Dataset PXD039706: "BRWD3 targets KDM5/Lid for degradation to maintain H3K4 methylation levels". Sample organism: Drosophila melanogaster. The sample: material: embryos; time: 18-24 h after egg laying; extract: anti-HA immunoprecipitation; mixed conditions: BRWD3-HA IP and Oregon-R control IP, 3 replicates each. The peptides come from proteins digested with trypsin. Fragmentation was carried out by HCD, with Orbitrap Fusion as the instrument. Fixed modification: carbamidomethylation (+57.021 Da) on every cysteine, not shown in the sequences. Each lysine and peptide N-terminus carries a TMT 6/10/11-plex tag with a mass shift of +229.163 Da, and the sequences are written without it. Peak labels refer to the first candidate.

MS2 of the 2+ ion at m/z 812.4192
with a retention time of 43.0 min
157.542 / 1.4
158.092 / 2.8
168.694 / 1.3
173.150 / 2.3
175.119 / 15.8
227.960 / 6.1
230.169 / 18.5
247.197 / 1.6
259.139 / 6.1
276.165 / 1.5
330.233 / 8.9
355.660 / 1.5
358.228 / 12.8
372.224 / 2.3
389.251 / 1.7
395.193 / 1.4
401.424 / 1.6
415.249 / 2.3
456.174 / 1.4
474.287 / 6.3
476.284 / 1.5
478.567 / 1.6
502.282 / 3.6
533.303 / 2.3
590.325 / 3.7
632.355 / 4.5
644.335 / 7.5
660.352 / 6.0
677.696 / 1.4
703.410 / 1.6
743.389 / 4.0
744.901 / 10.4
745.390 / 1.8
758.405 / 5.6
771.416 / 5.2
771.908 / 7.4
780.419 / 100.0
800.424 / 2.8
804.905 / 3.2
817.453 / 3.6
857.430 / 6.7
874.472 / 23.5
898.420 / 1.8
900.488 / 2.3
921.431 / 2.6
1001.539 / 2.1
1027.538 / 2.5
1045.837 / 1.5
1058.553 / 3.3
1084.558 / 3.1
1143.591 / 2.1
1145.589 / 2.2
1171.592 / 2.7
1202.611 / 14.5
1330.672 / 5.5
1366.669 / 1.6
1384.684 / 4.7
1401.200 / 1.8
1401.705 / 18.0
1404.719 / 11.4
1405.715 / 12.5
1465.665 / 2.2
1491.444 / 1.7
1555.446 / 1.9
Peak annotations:
| m/z | ion |
|---|---|
| 175.119 | y1 |
| 276.165 | y2 |
| 389.251 | y3 |
| 476.284 | y4 |
| 533.303 | y5 |
| 590.325 | y6 |
| 703.410 | y7 |
| 817.453 | y8 |
| 358.228 | b1 |
| 415.249 | b2 |
| 502.282 | b3 |
| 660.352 | b5 |
| 921.431 | b7 |
| 158.092 | y1-NH3 |
| 259.139 | y2-NH3 |
| 372.224 | y3-NH3 |
| 800.424 | y8-NH3 |
| 900.488 | y9-CH4SO |
| 1001.539 | y10-CH4SO |
| 1058.553 | y11-CH4SO |
| 1145.589 | y12-CH4SO |
| 1202.611 | y13-CH4SO |
| 743.389 | b6-CH4SO |
| 857.430 | b7-CH4SO |
| 1027.538 | b9-CH4SO |
| 1084.558 | b10-CH4SO |
| 1171.592 | b11-CH4SO |
| 1330.672 | b12-H2O |
| 330.233 | a1 |
| 474.287 | a3 |
| 632.355 | a5 |
| 780.419 | precursor-CH4SO++ |
| 230.169 | tag ion |
Interpretation: QGSGTM[Oxidation]NLGGSLTR
P(correct): 99%
Calculated monoisotopic mass: 1622.8249 Da | Mass error: -0.7 ppm | Intensity explained: 64% | Backbone bonds with an ion: 12 of 13 | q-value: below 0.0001 | Source protein: F-actin-capping protein subunit beta (cpb, P48603) | Location: 182-195 | Protein's organism: Drosophila melanogaster | Precursor neutral mass: 1622.824 Da | Stretches of unproven order: G4-T5